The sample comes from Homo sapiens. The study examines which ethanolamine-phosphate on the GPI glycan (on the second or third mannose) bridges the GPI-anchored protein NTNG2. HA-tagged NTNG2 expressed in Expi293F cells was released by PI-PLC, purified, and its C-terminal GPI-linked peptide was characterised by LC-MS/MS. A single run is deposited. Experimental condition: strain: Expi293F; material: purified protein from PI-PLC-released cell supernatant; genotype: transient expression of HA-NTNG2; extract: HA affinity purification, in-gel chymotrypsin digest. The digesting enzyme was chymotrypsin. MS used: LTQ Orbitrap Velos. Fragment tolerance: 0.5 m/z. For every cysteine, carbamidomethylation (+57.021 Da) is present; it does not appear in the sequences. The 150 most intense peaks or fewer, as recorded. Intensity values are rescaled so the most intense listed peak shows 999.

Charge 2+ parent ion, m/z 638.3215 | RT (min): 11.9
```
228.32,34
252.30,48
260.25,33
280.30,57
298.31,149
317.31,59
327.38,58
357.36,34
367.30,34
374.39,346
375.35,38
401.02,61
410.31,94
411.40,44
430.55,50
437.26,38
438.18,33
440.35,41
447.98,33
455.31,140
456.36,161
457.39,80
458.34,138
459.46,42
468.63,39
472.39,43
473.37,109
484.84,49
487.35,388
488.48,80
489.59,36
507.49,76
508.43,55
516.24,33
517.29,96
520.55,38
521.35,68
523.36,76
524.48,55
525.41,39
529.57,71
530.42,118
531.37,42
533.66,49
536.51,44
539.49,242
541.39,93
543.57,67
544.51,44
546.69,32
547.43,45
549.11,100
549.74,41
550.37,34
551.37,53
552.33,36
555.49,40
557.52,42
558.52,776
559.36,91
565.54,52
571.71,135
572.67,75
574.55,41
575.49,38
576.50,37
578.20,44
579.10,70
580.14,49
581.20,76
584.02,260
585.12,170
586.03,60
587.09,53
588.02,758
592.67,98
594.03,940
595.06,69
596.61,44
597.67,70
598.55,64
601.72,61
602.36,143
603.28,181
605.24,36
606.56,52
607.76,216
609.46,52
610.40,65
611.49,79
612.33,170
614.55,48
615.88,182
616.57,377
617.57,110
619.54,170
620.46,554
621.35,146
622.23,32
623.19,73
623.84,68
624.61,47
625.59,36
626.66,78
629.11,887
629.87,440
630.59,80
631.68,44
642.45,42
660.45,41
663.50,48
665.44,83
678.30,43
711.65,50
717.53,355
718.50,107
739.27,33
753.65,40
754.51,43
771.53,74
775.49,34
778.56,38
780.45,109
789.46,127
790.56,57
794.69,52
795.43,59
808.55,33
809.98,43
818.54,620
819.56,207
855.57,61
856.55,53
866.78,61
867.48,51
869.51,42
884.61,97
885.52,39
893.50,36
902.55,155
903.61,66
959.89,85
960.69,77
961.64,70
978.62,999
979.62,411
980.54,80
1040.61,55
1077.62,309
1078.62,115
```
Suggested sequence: TPVCTTELGRAA, very strong, 99%
Mods: only the fixed ones
Chemical formula: C52H90N16O19S
Calculated monoisotopic mass: 1274.6289 Da
Error: -0.3 ppm
Share of listed intensity explained: 52%
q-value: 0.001
Taxon: Homo sapiens
Order not shown by the fragments: none
What each peak is: 280.30 b3-H2O, 298.31 b3, 317.31 y3, 374.39 y4, 375.35 y4 M+1, 440.35 b4-H2O, 458.34 b4, 459.46 b4 M+1, 487.35 y5, 488.48 y5 M+1, 539.49 y10++, 541.39 b5-H2O, 558.52 b10++, 559.36 b5, 588.02 y11++, 594.03 b11++, 616.57 y6, 617.57 y6 M+1, 629.11 p-H2O++, 642.45 b6-H2O, 660.45 b6, 717.53 y7, 718.50 y7 M+1, 789.46 b7, 790.56 b7 M+1, 818.54 y8, 819.56 y8 M+1, 884.61 b8-H2O, 885.52 b8-H2O M+1, 902.55 b8, 903.61 b8 M+1, 978.62 y9, 979.62 y9 M+1, 1077.62 y10, 1078.62 y10 M+1